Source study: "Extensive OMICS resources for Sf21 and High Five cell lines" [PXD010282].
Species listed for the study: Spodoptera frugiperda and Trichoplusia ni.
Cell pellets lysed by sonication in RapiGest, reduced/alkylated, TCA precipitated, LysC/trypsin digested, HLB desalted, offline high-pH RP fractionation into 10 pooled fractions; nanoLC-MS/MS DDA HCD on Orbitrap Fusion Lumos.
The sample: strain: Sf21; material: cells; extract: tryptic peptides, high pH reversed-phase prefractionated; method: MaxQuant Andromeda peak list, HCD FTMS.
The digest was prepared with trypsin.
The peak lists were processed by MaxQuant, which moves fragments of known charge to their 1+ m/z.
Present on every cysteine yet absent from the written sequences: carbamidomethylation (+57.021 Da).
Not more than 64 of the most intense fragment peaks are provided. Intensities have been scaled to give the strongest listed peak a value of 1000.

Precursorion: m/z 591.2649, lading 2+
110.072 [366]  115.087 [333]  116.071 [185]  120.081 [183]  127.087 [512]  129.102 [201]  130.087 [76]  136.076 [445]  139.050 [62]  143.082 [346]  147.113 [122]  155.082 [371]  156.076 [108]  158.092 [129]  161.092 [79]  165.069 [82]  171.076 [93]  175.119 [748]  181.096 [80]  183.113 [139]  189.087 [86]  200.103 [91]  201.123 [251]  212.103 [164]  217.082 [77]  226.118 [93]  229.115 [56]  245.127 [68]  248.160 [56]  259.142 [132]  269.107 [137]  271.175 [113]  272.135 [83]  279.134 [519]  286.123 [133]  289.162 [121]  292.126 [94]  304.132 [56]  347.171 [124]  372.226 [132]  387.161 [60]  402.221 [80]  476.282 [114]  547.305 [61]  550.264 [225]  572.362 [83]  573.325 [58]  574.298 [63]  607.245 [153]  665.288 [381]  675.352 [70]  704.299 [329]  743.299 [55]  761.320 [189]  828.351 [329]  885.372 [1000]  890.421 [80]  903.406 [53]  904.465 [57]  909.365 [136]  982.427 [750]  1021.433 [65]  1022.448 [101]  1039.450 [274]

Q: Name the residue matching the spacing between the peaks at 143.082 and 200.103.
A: The residue matching the gap of 57.021 is glycine (G), residue mass 57.021.

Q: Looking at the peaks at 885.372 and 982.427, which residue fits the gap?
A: gap=97.055; residue=proline (P); residue mass=97.053

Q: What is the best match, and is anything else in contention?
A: AAGPGYDRDPY
Reliability: 0.99

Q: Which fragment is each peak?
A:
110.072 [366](?)  115.087 [333](a2)  116.071 [185](?)  120.081 [183](?)  127.087 [512](GP-CO internal)  129.102 [201](?)  130.087 [76](?)  136.076 [445](imm. Y)  139.050 [62](?)  143.082 [346](b2)  147.113 [122](?)  155.082 [371](GP internal)  156.076 [108](?)  158.092 [129](?)  161.092 [79](?)  165.069 [82](?)  171.076 [93](?)  175.119 [748](?)  181.096 [80](?)  183.113 [139](?)  189.087 [86](?)  200.103 [91](b3)  201.123 [251](?)  212.103 [164](GPG internal)  217.082 [77](?)  226.118 [93](AGP internal)  229.115 [56](?)  245.127 [68](?)  248.160 [56](?)  259.142 [132](?)  269.107 [137](?)  271.175 [113](?)  272.135 [83](DR internal)  279.134 [519](y2)  286.123 [133](?)  289.162 [121](?)  292.126 [94](?)  304.132 [56](?)  347.171 [124](?)  372.226 [132](?)  387.161 [60](DRD internal)  402.221 [80](?)  476.282 [114](?)  547.305 [61](?)  550.264 [225](y4)  572.362 [83](?)  573.325 [58](?)  574.298 [63](?)  607.245 [153](?)  665.288 [381](y5)  675.352 [70](?)  704.299 [329](PGYDRD internal)  743.299 [55](?)  761.320 [189](?)  828.351 [329](y6)  885.372 [1000](y7)  890.421 [80](?)  903.406 [53](?)  904.465 [57](?)  909.365 [136](?)  982.427 [750](y8)  1021.433 [65](y9-H2O)  1022.448 [101](?)  1039.450 [274](y9)

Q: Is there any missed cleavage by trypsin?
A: Missed after R8; count 1.

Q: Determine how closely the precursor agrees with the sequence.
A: We calculate m/z 591.2647, so the error is +0.3 ppm.

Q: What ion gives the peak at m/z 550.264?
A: The peak at m/z 550.264 is the ion y4, which here means the last 4 residues (RDPY), charge 1+.

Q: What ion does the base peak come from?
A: The peak at m/z 885.372 comes from y7, that is, the last 7 residues (GYDRDPY), charge 1+.